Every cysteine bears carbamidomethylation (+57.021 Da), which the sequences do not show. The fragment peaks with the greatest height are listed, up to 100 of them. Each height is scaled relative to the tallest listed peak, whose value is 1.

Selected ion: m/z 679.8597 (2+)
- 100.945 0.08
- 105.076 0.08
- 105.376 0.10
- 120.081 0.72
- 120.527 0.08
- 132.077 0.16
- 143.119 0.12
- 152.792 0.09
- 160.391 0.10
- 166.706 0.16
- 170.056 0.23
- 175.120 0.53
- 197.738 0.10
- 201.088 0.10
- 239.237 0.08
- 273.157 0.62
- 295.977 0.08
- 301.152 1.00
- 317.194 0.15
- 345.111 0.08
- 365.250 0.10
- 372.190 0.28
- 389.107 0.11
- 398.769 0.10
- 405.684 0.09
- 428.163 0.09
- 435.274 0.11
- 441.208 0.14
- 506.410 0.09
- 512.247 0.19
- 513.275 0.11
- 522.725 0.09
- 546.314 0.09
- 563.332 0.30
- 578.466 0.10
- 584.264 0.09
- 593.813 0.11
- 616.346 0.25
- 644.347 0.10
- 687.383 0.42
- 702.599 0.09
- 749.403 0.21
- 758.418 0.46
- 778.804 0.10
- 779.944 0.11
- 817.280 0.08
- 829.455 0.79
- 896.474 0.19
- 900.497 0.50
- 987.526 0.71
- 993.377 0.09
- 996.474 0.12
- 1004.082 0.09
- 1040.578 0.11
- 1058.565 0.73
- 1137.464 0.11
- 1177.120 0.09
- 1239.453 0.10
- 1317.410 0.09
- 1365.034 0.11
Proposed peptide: [Carbamyl]-SGIASAAAAAVEAAR
Confidence: firm
Modifications: carbamylation on the N-terminus; Formula: C55H95N19O21; Monoisotopic mass: 1357.6950 Da; Error: +7.2 ppm; Bond coverage: 9 of 14; Observed mass: 1357.705 Da; Order taken from the database: S1-I3, A10-E12
Peak annotations: 175.120 [y1], 317.194 [y3], 616.346 [y6], 687.383 [y7], 758.418 [y8], 829.455 [y9], 900.497 [y10], 987.526 [y11], 1058.565 [y12], 301.152 [b3], 372.190 [b4], 170.056 [b2-H2O], 441.208 [b5-H2O], 512.247 [b6-H2O], 273.157 [a3], 201.088 [int EA]

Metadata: This sample is of Homo sapiens origin. The sample: clinical group: histologically normal; time: adult; material: liver; extract: basic reversed-phase peptide fractionation; method: basic reversed-phase fractionation, LTQ Orbitrap Velos; fraction: 06. Fragmentation method: HCD.